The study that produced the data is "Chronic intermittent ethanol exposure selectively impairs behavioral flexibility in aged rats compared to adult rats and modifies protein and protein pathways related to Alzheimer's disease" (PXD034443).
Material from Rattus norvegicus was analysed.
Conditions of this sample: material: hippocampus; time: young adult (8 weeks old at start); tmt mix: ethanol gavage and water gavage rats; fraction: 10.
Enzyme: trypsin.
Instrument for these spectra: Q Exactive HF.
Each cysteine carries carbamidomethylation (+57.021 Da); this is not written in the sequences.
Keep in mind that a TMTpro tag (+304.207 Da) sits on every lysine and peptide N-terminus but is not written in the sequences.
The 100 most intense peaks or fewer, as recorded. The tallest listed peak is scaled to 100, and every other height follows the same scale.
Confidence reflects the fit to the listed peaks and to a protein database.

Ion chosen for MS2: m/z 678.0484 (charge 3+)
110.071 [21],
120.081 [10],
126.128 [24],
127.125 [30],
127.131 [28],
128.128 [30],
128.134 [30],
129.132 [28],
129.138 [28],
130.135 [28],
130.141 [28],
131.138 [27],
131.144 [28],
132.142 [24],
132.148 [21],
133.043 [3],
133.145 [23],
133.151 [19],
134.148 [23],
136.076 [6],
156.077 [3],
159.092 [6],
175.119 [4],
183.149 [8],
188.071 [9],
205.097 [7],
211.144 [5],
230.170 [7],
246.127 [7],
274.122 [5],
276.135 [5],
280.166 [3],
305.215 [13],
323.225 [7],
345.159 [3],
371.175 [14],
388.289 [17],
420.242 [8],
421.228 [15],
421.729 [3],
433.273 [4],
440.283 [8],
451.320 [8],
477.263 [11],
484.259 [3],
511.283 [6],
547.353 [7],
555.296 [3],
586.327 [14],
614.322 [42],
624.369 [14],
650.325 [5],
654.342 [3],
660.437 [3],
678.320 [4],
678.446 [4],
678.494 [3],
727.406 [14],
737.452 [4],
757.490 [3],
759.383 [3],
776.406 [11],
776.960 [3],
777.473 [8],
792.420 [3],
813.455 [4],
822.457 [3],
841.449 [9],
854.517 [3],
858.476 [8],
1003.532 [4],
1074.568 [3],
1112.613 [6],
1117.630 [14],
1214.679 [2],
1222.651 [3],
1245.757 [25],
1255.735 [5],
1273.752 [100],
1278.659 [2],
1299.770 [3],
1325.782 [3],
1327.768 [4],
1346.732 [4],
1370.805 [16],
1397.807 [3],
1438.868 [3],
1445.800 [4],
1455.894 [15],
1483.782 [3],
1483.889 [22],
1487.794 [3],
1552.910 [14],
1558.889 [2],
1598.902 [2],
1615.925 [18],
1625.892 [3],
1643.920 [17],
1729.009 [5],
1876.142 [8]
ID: DGHLNKPICIAW
Reliability: confident
Modified residues: only the fixed ones | Chemical formula: C80[13C]14H148N20[15N]4O23S | Monoisotopic mass: 2031.1221 Da | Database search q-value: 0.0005 | Observed mass: 2031.123 Da | Order taken from the database: none
Peak annotations: 110.071 [Imm-H]; 126.128 [reporter]; 127.125 [reporter]; 127.131 [reporter]; 128.128 [reporter]; 128.134 [reporter]; 129.132 [reporter]; 129.138 [reporter]; 130.135 [reporter]; 130.141 [reporter]; 131.138 [reporter]; 131.144 [reporter]; 132.142 [reporter]; 132.148 [reporter]; 133.043 [Imm-C(cam)]; 133.145 [reporter]; 133.151 [reporter]; 134.148 [reporter]; 159.092 [Imm-W]; 183.149 [int. PI-28]; 205.097 [y1]; 211.144 [int. PI]; 246.127 [int. IC-28]; 274.122 [int. IC]; 276.135 [y2]; 305.215 [intact tag]; 345.159 [int. CIA]; 371.175 [int. PIC]; 420.242 [b1]; 421.228 [b5^2+]; 421.729 [b5^2+ iso1]; 477.263 [b2]; 484.259 [int. PICI]; 547.353 [int. NK]; 555.296 [int. PICIA]; 586.327 [a3]; 614.322 [b3]; 660.437 [int. LNK]; 727.406 [b4]; 757.490 [int. LNKP]; 759.383 [y6]; 813.455 [b9-18^2+]; 822.457 [b9^2+]; 841.449 [b5]; 1245.757 [a6]; 1255.735 [b6-18]; 1273.752 [b6]; 1370.805 [b7]; 1455.894 [a8]; 1483.889 [b8]; 1615.925 [a9]; 1643.920 [b9]